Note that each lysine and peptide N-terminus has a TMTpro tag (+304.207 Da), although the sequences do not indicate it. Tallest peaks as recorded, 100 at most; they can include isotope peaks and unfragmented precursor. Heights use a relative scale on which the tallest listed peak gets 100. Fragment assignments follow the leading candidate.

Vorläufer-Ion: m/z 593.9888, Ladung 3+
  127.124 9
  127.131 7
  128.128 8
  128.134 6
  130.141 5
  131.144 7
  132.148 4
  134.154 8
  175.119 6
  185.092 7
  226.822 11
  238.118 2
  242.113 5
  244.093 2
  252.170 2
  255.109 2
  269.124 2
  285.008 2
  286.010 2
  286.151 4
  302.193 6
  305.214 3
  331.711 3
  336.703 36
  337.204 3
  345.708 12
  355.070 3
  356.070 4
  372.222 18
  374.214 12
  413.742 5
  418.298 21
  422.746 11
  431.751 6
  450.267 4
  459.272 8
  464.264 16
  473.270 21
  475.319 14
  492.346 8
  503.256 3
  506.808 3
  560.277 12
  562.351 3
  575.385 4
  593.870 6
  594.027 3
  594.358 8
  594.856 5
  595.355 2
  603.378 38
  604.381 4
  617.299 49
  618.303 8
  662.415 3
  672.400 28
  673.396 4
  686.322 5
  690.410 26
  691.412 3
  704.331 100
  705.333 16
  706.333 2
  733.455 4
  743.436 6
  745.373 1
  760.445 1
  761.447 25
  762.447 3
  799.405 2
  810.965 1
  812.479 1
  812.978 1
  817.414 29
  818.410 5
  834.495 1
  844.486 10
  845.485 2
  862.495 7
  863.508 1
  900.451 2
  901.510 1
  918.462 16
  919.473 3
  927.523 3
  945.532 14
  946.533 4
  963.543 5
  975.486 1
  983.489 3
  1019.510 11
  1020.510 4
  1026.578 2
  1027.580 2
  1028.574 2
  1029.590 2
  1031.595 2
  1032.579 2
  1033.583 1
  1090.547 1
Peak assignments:
| m/z | ion |
|---|---|
| 127.124 | tag reporter |
| 127.131 | tag reporter |
| 128.128 | tag reporter |
| 128.134 | tag reporter |
| 130.141 | tag reporter |
| 131.144 | tag reporter |
| 132.148 | tag reporter |
| 134.154 | tag reporter |
| 175.119 | y1 |
| 244.093 | int(GGE) |
| 286.151 | y2-NH3 |
| 305.214 | cleaved tag |
| 374.214 | y3 |
| 418.298 | b1 |
| 475.319 | b2 |
| 503.256 | y4 |
| 560.277 | y5 |
| 575.385 | a3 |
| 603.378 | b3 |
| 604.381 | b3 isotope |
| 617.299 | y6 |
| 618.303 | y6 isotope |
| 662.415 | a4 |
| 672.400 | b4-H2O |
| 686.322 | y7-H2O |
| 690.410 | b4 |
| 691.412 | b4 isotope |
| 704.331 | y7 |
| 705.333 | y7 isotope |
| 706.333 | y7 2nd isotope |
| 733.455 | a5 |
| 743.436 | b5-H2O |
| 761.447 | b5 |
| 762.447 | b5 isotope |
| 799.405 | y8-H2O |
| 817.414 | y8 |
| 834.495 | a6 |
| 844.486 | b6-H2O |
| 845.485 | b6-H2O isotope |
| 862.495 | b6 |
| 900.451 | y9-H2O |
| 918.462 | y9 |
| 919.473 | y9 isotope |
| 945.532 | b7-H2O |
| 946.533 | b7-H2O isotope |
| 963.543 | b7 |
| 1019.510 | y10 |
| 1020.510 | y10 isotope |
| 1090.547 | y11 |
Call: LGQSATTLSGGEAQR
Estimated probability: 99%
Modifications: only the fixed ones
Precursor error: -0.1 ppm
Bonds covered: 13 of 14
Precursor neutral mass: 1778.945 Da
Residues whose order the peaks leave open: A13-Q14

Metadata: Cleavage enzyme: trypsin. Spectrometer: Orbitrap Fusion Lumos.